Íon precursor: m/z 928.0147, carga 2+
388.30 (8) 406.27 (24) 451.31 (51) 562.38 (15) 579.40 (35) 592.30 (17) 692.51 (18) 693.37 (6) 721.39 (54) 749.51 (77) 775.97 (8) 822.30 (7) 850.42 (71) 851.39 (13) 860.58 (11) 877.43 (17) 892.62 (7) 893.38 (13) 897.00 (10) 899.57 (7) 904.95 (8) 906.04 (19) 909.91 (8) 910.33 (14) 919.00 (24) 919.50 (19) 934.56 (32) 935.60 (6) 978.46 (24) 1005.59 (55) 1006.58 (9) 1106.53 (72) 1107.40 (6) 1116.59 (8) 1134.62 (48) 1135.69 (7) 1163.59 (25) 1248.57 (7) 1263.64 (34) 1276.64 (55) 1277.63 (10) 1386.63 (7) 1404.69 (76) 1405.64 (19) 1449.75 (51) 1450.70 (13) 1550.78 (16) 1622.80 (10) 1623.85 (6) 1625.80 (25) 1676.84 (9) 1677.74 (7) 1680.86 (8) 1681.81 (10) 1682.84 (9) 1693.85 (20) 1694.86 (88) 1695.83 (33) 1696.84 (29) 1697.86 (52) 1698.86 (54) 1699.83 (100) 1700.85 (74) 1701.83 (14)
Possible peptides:
#1 (+304.21)-TWEEAGQGLQK(+304.21) [almost certain]
Modifications: a TMTpro tag on the N-terminus and a TMTpro tag on K11
Precursor error: +0.9 ppm
Bonds covered: 10 of 10
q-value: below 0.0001
Protein match: Putative ABC transporter solute-binding protein (KY5_0887c, A0A291Q342)
Position in protein: 248-258
Taxon: Streptomyces formicae
Stretches of unproven order: none
Peaks accounted for:
m/z 749.51: y4
m/z 1404.69: b10
m/z 1106.53: b7
m/z 850.42: b4
m/z 1276.64: b9
m/z 1005.59: y7
m/z 721.39: b3
m/z 451.31: y1
m/z 1449.75: y10
m/z 1134.62: y8
m/z 579.40: y2
m/z 1263.64: y9
m/z 934.56: y6
m/z 1163.59: b8
m/z 406.27: b1
m/z 919.00: precursor-18(2+)
m/z 978.46: b6
m/z 1405.64: b10+i
m/z 692.51: y3
m/z 592.30: b2
m/z 877.43: y5
m/z 562.38: y2-17
m/z 851.39: b4+i
m/z 1450.70: y10+i
m/z 860.58: y5-17
m/z 1277.63: b9+i
m/z 1006.58: y7+i
m/z 1116.59: y8-18
m/z 822.30: a4
m/z 1135.69: y8+i
m/z 1248.57: a9
m/z 1386.63: b10-18
m/z 935.60: y6+i
m/z 1107.40: b7+i

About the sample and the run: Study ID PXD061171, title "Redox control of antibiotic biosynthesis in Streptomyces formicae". The sample material stems from Streptomyces formicae. The sample: material: whole-cell biomass; medium: SFM agar; time: 5 days growth. Proteins were cut into peptides with trypsin. The instrument was Orbitrap Eclipse, and the fragmentation method was CID. Fragment masses are of low resolution, good to about 0.5 m/z.